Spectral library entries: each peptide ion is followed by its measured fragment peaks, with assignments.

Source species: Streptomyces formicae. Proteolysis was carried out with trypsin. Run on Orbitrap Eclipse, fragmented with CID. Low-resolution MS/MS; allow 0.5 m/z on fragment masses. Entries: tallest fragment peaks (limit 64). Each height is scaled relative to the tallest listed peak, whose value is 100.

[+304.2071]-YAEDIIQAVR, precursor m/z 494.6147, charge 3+
175.1,6 (y1)
207.6,5
221.6,9
250.1,14
274.2,16 (y2)
285.1,6
285.7,18
293.7,18 (y5^2)
322.3,9
345.2,26 (y3)
350.1,28 (y6^2)
350.7,4
392.1,13
392.6,6
420.7,30
421.2,37
427.7,5
429.2,4
433.7,52
434.2,100
434.7,12
439.7,8
441.7,18
442.2,35
443.1,8
443.6,5
445.7,90
446.1,20
448.1,11
448.7,50 (b5^2)
449.2,11
451.4,6
454.2,70
454.6,30
459.3,16
468.3,18 (b1)
473.3,51 (y4)
474.2,13 (y4 13C)
485.3,12
485.8,16
488.7,11 (parent-H2O^3)
505.3,23 (b6^2)
505.8,5
569.4,13 (b7^2 or y5-NH3)
580.8,4
586.4,51 (y5)
587.3,10 (y5 13C)
597.3,13
598.3,4
604.9,34 (b8^2)
605.5,16
654.4,22 (b9^2)
654.9,5
668.4,8 (b3)
699.4,8 (y6)
703.4,6
704.3,7
735.4,5
736.3,4
783.4,54 (b4)
784.4,15 (b4 13C)
896.5,30 (b5)
897.5,8 (b5 13C)
912.4,7
Estimated probability: 0.99

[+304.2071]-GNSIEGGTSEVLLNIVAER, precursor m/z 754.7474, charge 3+
304.2,9 (y2)
357.1,5 (y3-H2O)
375.2,46 (y3)
376.1,13 (y3 13C)
474.2,21 (y4)
475.3,8 (y4 13C)
510.8,10 (b8^2)
511.3,7
536.2,5
536.7,5
545.2,7
545.7,4
587.3,6 (y5)
588.3,5
609.8,20 (b10-H2O^2)
610.3,8
618.8,7 (b10^2)
619.2,8
659.8,4
668.3,32 (b11^2)
668.9,44
676.4,7 (b4)
684.4,4 (y6-NH3)
701.4,42 (y6)
702.4,21 (y6 13C)
716.3,5
724.9,27
725.4,37 (b12^2)
725.9,7
729.0,8
734.6,5
737.4,6
743.1,9
743.6,6
772.8,4
781.4,12
781.9,20 (b13^2)
782.3,8
805.5,10 (b5)
806.5,6 (b5 13C)
814.5,25 (y7)
815.4,11 (y7 13C)
838.9,9 (b14^2)
886.5,5
894.9,26
895.5,90 (b15^2)
896.1,31
919.5,4 (b7)
927.6,16 (y8)
928.6,14
936.0,6
936.4,5
944.5,31
945.0,100 (b16^2)
945.5,38
980.1,7
980.5,20 (b17^2)
981.0,10
1020.5,5 (b8)
1026.6,7 (y9)
1027.6,6
1045.1,10
1045.5,6
1236.6,4 (b10)
Estimated probability: 0.99

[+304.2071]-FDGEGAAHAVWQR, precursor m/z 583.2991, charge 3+
303.2,8 (y2)
398.7,45 (y6^2)
399.3,39
399.7,7
405.7,23
406.2,10
434.3,16
434.7,17 (y7^2)
441.3,13 (b6^2)
452.3,9 (b1)
489.2,31 (y3)
489.7,7
490.3,14
498.3,43 (y9^2)
498.8,39
523.9,7
530.8,12
531.3,20
531.8,18
545.3,100 (b8^2)
545.8,59
546.3,17
547.7,8
548.3,15
548.9,10
557.0,9
557.6,11
566.5,7
567.3,39 (b2)
567.8,8
568.5,16
571.4,9
574.9,33
577.5,22 (parent-H2O^3)
588.3,38 (y4)
589.3,22
591.7,19
624.4,10 (b3)
630.4,25 (b10^2)
630.9,25
631.4,8
659.4,82 (y5)
660.4,53
753.4,32 (b4)
754.4,15 (b4 13C)
787.3,9
787.9,20 (b12^2)
788.5,10
794.3,7
794.9,17
795.4,14
795.8,13
796.5,87 (y6)
797.5,57 (y6 13C)
798.4,9
810.4,26 (b5)
811.4,17 (b5 13C)
861.5,23
867.4,10 (y7)
868.5,14
881.5,21 (b6)
882.4,21
952.5,65 (b7)
953.5,40 (b7 13C)
Estimated probability: 0.99

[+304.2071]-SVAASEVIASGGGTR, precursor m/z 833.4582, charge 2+
392.2,29 (b1)
447.2,6 (y5)
463.2,9 (a2)
473.2,6 (b2-H2O)
491.3,23 (b2)
517.2,3
534.3,10 (y6)
562.3,34 (b3)
605.3,22 (y7)
633.4,29 (b4)
634.2,4
702.4,4 (b5-H2O)
718.4,20 (y8)
719.4,4 (y8 13C)
720.4,10 (b5)
779.9,4
780.9,5
797.5,5
798.3,11
802.4,11
811.4,8
812.1,4
812.7,8
815.4,37
816.3,24
817.5,25 (y9)
818.4,12 (y9 13C)
824.5,58 (parent-H2O^2)
825.0,4
849.5,28 (b6)
946.4,13 (y10)
948.6,29 (b7)
1033.6,41 (y11)
1034.6,4 (y11 13C)
1061.7,32 (b8)
1062.6,4 (b8 13C)
1104.6,43 (y12)
1105.5,6 (y12 13C)
1132.7,20 (b9)
1175.6,69 (y13)
1176.6,10 (y13 13C)
1219.7,10 (b10)
1274.7,47 (y14)
1275.7,5 (y14 13C)
1333.7,4 (b12)
1361.7,16
1434.8,7
1436.7,20
1491.8,9 (b14)
1492.8,7 (b14 13C)
1493.7,4
1504.8,13
1505.5,6
1505.9,72
1506.8,35
1507.8,28
1508.8,71
1509.8,80
1510.8,100
1511.8,59
1512.6,4
1512.9,6
1536.7,3
1538.8,6
Estimated probability: 0.99

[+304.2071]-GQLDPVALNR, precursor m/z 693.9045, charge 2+
451.3,5
490.3,3 (b2)
548.8,3
549.4,2
603.4,3 (b3)
621.5,2
627.9,2
633.9,2
635.3,2
636.7,2
641.2,16
641.8,3
645.4,3
652.5,4 (y6-NH3)
653.5,2 (y6-NH3 13C)
658.3,5
658.9,10
659.5,2
661.1,2
662.5,2
667.4,9
667.9,4
669.4,100 (y6)
670.5,12 (y6 13C)
671.6,3
672.2,2
673.0,4
673.5,3
674.0,5
675.7,4
676.0,4
676.6,19
678.3,3
678.8,3
679.8,2
681.6,4
682.2,3
682.9,2
684.9,10 (parent-H2O^2)
685.4,10
702.9,2
717.1,3
717.5,3
718.5,89 (b4)
719.4,7 (b4 13C)
784.4,2
879.4,2
897.5,3
914.4,2
961.4,2
961.9,2
962.5,3
983.5,4
985.5,3 (b7)
1025.6,2 (y9)
1157.6,4
1212.7,3 (b9)
1226.7,2
1227.6,2
1228.6,2
1229.7,5
1230.7,13
1231.7,17
1232.7,8
Estimated probability: 0.99